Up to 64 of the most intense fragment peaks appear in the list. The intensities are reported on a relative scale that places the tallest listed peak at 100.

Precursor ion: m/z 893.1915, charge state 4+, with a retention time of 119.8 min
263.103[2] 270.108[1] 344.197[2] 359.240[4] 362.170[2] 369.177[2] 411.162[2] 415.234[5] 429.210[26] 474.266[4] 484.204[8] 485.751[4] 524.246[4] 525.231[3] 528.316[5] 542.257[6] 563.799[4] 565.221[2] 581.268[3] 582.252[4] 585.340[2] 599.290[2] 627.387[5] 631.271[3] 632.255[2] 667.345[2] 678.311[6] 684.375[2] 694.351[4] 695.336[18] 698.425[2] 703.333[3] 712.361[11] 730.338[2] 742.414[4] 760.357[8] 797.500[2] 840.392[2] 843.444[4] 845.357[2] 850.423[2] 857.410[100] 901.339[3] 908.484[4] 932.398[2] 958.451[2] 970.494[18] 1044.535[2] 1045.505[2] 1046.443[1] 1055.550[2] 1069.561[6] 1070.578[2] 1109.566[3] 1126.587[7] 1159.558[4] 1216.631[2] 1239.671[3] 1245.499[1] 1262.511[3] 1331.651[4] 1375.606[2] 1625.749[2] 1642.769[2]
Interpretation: EANNLGIPVFAIVDTNSDPDGVDFVIPGNDDAIR, very strong
PTMs: none
Mass error: +1.3 ppm
Explained intensity: 82%
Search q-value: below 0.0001
Neutral mass: 3568.737 Da
Order not shown by the fragments: E1-L5, G6-I7, P8-V9, V13-D18, P19-V22, N29-D30, A32-R34
Explained peaks: 263.103 int DF | 270.108 int PDG | 344.197 int PVF | 359.240 y3 | 362.170 int VDF | 369.177 int PDGV | 411.162 b4-H2O | 415.234 int PVFA | 429.210 y8++ | 474.266 y4 | 484.204 int PDGVD | 485.751 y9++ | 524.246 b5-H2O | 525.231 b5-NH3 | 528.316 int PVFAI | 542.257 b5 | 581.268 b6-H2O | 582.252 b6-NH3 | 627.387 int PVFAIV | 631.271 int PDGVDF | 694.351 b7-H2O | 695.336 b7-NH3 | 703.333 y6 | 712.361 b7 | 760.357 y7 | 850.423 y16++ | 857.410 y8 | 908.484 b9 | 970.494 y9 | 1055.550 b10 | 1069.561 y10 | 1109.566 b11-NH3 | 1126.587 b11 | 1216.631 y11 | 1239.671 b12 | 1331.651 y12

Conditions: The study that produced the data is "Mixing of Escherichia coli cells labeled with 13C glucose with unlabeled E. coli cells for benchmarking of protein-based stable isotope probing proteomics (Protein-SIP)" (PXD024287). Source organism: Escherichia coli. Recorded for this sample: strain: K-12; material: cell pellet; medium: M9 minimal medium with glucose. Digested with trypsin. Spectra from Q Exactive Plus, fragmentation method HCD.